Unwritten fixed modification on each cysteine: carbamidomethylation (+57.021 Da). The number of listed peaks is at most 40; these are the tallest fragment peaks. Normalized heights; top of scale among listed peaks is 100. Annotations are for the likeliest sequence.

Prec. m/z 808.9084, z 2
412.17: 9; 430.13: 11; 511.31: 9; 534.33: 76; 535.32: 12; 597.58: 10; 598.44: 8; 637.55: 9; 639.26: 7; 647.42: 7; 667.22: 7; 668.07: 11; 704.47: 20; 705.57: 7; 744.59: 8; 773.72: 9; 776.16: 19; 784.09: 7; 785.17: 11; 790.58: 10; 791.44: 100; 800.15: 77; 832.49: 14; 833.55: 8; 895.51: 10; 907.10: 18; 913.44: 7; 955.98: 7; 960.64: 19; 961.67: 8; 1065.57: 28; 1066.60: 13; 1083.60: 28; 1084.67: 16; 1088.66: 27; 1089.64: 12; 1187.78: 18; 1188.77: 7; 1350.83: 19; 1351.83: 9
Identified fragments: 534.33 [y4], 647.42 [y5], 704.47 [y6], 832.49 [y7], 960.64 [y8], 1088.66 [y9], 1187.78 [y10], 1350.83 [y11], 744.59 [y12++], 430.13 [b3], 913.44 [b7], 1083.60 [b9], 412.17 [b3-H2O], 511.31 [b4-H2O], 639.26 [b5-H2O], 895.51 [b7-H2O], 1065.57 [b9-H2O], 800.15 [prec-H2O++], 535.32 [y4 13C], 705.57 [y6 13C], 833.55 [y7 13C], 961.67 [y8 13C], 1084.67 [b9 13C], 1089.64 [y9 13C], 1188.77 [y10 13C], 1351.83 [y11 13C]
Best match: EHYVQQQGLPVYR
Reliability: 99%
Elemental formula: C73H109N21O21; Explained intensity: 66%; Cleavages seen: 9 of 12; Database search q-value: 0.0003; From protein: tRNA (guanine(46)-N(7))-methyltransferase (CHLRE_04g213500v5, A0A2K3DTW5); Protein's organism: Chlamydomonas reinhardtii

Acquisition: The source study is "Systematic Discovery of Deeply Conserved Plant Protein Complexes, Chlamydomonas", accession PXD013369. Organism(s): Chlamydomonas reinhardtii. The sample: run type: fraction series; strain: UTEX 2337 (cell wall-less); material: whole cells; extract: nuclear extract (CelLytic PN kit); method: size exclusion fractionation (BioSep-SEC-s4000), Orbitrap Fusion; fraction: 34. The protease here was trypsin. Fragment masses are of low resolution, good to about 0.5 m/z.